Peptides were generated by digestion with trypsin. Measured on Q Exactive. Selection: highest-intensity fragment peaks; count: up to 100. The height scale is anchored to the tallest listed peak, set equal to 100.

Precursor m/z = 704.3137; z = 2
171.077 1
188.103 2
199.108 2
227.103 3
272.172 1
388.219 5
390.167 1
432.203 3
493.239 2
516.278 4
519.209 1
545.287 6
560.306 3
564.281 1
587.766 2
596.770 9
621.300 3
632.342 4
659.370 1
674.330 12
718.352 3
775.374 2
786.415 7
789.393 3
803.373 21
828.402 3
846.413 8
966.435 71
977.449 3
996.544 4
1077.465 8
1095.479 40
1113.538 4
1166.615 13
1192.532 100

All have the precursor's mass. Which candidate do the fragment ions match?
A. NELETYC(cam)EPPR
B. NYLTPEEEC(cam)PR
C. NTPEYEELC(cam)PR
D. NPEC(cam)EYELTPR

Select C (NTPEYEELC(cam)PR). Matched b and y ions per candidate: 1 for A, 3 for B, 9 for C and 1 for D.

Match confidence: 0.99
Labelled peaks: 272.172 -> y2; 432.203 -> y3; 545.287 -> y4; 674.330 -> y5; 803.373 -> y6; 966.435 -> y7; 1095.479 -> y8; 1192.532 -> y9; 596.770 -> y9++; 1077.465 -> y8-H2O; 587.766 -> y9-H2O++; 188.103 -> a2; 199.108 -> internal TP; 227.103 -> internal PE; 390.167 -> internal PEY; 519.209 -> internal PEYE